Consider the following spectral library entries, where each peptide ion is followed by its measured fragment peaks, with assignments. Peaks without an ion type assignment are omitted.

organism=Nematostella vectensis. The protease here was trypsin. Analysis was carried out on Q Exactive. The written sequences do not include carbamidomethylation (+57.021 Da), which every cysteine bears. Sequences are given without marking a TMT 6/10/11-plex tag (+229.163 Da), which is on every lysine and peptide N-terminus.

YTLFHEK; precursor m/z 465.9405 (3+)
1. 110.071/999 <imm H>
2. 120.081/476 <imm F>
3. 136.075/22 <imm Y>
4. 230.170/186 <whole tag>
5. 239.113/22 <int. HE-CO>
6. 249.097/16 <int. HE-H2O>
7. 257.139/16 <int. FH-CO>
8. 267.108/39 <int. HE>
9. 285.134/32 <int. FH>
10. 365.238/26 <a1>
11. 376.275/274 <y1>
12. 393.233/93 <b1>
13. 476.269/37 <b2-H2O>
14. 487.307/58 <y2-H2O>
15. 494.280/316 <b2>
16. 505.317/471 <y2>
17. 579.368/86 <a3>
18. 589.353/47 <b3-H2O>
19. 607.364/348 <b3>
20. 642.375/363 <y3>
21. 726.437/78 <a4>
22. 754.431/259 <b4>
23. 789.444/53 <y4>
24. 891.491/24 <b5>
Reliability: near certain, 99%

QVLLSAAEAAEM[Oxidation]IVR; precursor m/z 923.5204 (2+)
1. 175.119/423 <y1>
2. 230.170/557 <whole tag>
3. 257.160/78 <y2-NH3>
4. 330.233/305 <a1>
5. 358.228/999 <b1>
6. 429.301/178 <a2>
7. 457.296/724 <b2>
8. 470.307/208 <y4-CH4SO>
9. 542.385/71 <a3>
10. 570.380/693 <b3>
11. 683.463/416 <b4>
12. 741.423/184 <y7-CH4SO>
13. 770.495/214 <b5>
14. 823.521/89 <b6-H2O>
15. 841.532/136 <b6>
16. 912.569/149 <b7>
17. 941.502/136 <y9-CH4SO>
18. 1012.539/167 <y10-CH4SO>
19. 1041.612/318 <b8>
20. 1099.572/449 <y11-CH4SO>
21. 1112.648/262 <b9>
22. 1163.569/80 <y11>
23. 1183.685/157 <b10>
24. 1212.656/338 <y12-CH4SO>
25. 1312.729/91 <b11>
26. 1325.739/396 <y13-CH4SO>
27. 1424.806/309 <y14-CH4SO>
Reliability: near certain, 99%

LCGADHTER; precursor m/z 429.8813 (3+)
1. 110.071/999 <imm H>
2. 112.087/67 <imm R-NH3>
3. 133.042/121 <imm C(cam)>
4. 158.091/65 <y1-NH3>
5. 175.118/456 <y1>
6. 225.097/48 <int. DH-CO>
7. 230.169/199 <whole tag>
8. 231.096/44 <int. TE>
9. 253.092/81 <int. DH>
10. 304.160/125 <y2>
11. 315.258/85 <a1>
12. 343.252/206 <b1>
13. 405.207/481 <y3>
14. 475.288/51 <a2>
15. 503.282/149 <b2>
16. 524.255/245 <y4-H2O>
17. 532.309/49 <a3>
18. 542.265/491 <y4>
19. 560.303/352 <b3>
20. 603.346/104 <a4>
21. 631.340/116 <b4>
22. 639.281/75 <y5-H2O>
23. 657.291/134 <y5>
24. 746.367/334 <b5>
25. 785.350/60 <y7>
26. 855.430/43 <a6>
27. 883.426/42 <b6>
28. 927.370/53 <y8-H2O>
29. 945.380/73 <y8>
Reliability: near certain, 99%

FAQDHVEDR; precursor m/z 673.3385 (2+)
1. 110.071/339 <imm H>
2. 112.087/85 <imm R-NH3>
3. 158.092/82 <y1-NH3>
4. 175.118/999 <y1>
5. 209.139/73 <int. HV-CO>
6. 230.170/616 <whole tag>
7. 237.134/111 <int. HV>
8. 273.119/59 <y2-NH3>
9. 290.145/396 <y2>
10. 349.243/137 <a1>
11. 377.237/239 <b1>
12. 419.187/54 <y3>
13. 448.275/141 <b2>
14. 464.247/74 <b6++>
15. 528.768/70 <b7++>
16. 576.333/130 <b3>
17. 586.281/92 <b8++>
18. 638.287/51 <y5-NH3>
19. 691.359/924 <b4>
20. 770.344/72 <y6>
21. 800.422/80 <a5>
22. 828.418/624 <b5>
23. 898.398/65 <y7>
24. 927.487/78 <b6>
25. 969.434/158 <y8>
26. 1056.531/85 <b7>
27. 1171.554/167 <b8>
Reliability: near certain, 99%

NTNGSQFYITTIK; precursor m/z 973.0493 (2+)
1. 120.080/90 <imm F>
2. 136.075/187 <imm Y>
3. 230.169/999 <whole tag>
4. 344.212/159 <b1>
5. 376.274/502 <y1>
6. 445.260/90 <b2>
7. 489.359/156 <y2>
8. 559.301/87 <b3>
9. 590.406/145 <y3>
10. 691.452/259 <y4>
11. 703.354/116 <b5>
12. 804.535/101 <y5>
13. 831.413/154 <b6>
14. 964.035/83 <prec-H2O++>
15. 964.527/185 <prec-NH3++>
16. 967.598/80 <y6>
17. 978.483/235 <b7>
18. 1114.670/89 <y7>
19. 1141.544/237 <b8>
20. 1254.620/117 <b9>
21. 1355.671/73 <b10>
Reliability: very likely, 90%